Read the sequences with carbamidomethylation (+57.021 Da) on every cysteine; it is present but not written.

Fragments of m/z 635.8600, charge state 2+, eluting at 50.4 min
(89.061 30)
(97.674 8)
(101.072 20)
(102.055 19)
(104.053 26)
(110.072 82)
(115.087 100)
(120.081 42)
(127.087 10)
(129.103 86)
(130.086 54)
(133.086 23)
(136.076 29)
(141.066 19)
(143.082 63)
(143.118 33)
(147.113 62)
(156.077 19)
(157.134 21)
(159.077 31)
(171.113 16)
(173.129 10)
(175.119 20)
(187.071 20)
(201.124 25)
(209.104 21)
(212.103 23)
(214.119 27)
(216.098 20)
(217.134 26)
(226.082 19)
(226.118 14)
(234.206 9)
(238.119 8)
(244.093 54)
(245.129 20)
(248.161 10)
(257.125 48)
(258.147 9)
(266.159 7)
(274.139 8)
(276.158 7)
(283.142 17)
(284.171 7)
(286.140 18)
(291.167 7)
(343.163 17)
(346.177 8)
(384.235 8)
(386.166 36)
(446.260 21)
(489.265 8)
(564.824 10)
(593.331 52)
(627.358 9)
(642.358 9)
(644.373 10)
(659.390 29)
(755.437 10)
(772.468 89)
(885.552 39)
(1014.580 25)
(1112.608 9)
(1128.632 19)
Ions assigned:
y1 +K	147.113
y2 +E	276.158
y5 +NRL	659.390
y6 +L	772.468
y7 +I	885.552
y8 +E	1014.580
y9 +N	1128.632
y9^2	564.824
b1 +(carb)-V	143.082
b2 +N	257.125
b3 +E	386.166
y1-H2O	129.103
y1-NH3	130.086
y2-H2O	258.147
y5-NH3	642.358
y6-NH3	755.437
a1	115.087
parent-NH3^2	627.358
internal LNR	384.235
immonium E	102.055
Sequences that fit:
1) (carb)-VNEILNRLEK (0.99)
Mods: carbamylation on the N-terminus | Molecular formula: C54H95N17O18 | Monoisotopic mass: 1269.7041 Da | Mass error: +1.1 ppm | Organism: Homo sapiens | Observed mass: 1269.705 Da | Order not fixed by the main ion series: N6-L8

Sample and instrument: Taxon: Homo sapiens. Sample conditions: material: lung tissue; clinical group: lung squamous cell carcinoma tumor; method: label-free LC-MS/MS, Q Exactive, basic reversed-phase fractionation; fraction: bRPLC fraction 12. Proteolysis: trypsin. Fragmentation = HCD.